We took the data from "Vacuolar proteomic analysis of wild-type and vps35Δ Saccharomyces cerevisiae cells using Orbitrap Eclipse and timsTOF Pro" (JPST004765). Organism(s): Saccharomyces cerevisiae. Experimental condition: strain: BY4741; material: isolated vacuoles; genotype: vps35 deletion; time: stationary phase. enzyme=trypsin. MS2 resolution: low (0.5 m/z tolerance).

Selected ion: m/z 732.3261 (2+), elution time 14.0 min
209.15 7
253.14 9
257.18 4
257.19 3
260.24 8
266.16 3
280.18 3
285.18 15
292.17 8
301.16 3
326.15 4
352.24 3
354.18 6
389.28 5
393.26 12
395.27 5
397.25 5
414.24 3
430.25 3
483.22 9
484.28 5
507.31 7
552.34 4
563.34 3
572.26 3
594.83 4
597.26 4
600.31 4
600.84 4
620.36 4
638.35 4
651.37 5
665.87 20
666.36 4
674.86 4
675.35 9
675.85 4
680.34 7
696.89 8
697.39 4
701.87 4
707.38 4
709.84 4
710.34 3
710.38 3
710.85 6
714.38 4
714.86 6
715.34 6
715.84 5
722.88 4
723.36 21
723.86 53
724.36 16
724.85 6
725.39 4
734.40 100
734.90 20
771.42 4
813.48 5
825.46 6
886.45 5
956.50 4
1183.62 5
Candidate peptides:
1. DHTENWEYELK, 99%
Mods: none | Molecular formula: C65H90N16O23 | Error: +0.8 ppm | Explained intensity: 17% | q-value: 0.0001 | Protein's organism: Saccharomyces cerevisiae | Measured neutral mass: 1462.638 Da | Order not fixed by the main ion series: D1-H2, W6-E7, L10-K11
Annotation: 253.14 b2 | 260.24 y2 | 326.15 a3 | 354.18 b3 | 389.28 y3 | 483.22 b4 | 552.34 y4 | 597.26 b5 | 665.87 y10-H2O(2+) | 723.36 parent-H2O(2+)